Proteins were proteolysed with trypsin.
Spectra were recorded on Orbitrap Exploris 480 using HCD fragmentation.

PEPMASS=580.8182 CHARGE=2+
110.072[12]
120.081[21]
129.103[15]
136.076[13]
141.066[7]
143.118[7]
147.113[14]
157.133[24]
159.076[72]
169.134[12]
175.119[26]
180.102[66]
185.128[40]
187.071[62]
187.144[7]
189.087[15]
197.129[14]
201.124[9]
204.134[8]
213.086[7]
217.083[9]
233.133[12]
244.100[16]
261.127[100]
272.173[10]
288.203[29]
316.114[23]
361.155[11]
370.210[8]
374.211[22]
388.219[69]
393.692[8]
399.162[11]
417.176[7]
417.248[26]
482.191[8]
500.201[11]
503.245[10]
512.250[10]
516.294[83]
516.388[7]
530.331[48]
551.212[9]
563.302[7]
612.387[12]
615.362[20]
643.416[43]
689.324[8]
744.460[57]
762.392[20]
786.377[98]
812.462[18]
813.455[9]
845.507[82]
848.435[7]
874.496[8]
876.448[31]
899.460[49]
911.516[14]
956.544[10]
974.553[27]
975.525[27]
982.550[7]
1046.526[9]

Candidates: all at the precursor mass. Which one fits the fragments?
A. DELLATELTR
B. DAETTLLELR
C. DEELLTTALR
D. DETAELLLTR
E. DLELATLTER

Option B. Matched b and y ion counts: 1 for A, 10 for B, 2 for C, 2 for D and 1 for E.

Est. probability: 90%
Ions assigned: 845.507 = y7, 159.076 = a2, 187.071 = b2, 744.460 = y6, 530.331 = y4, 643.416 = y5, 288.203 = y2, 974.553 = y8, 417.248 = y3, 175.119 = y1, 316.114 = b3, 500.201 = b5-H2O, 956.544 = y8-H2O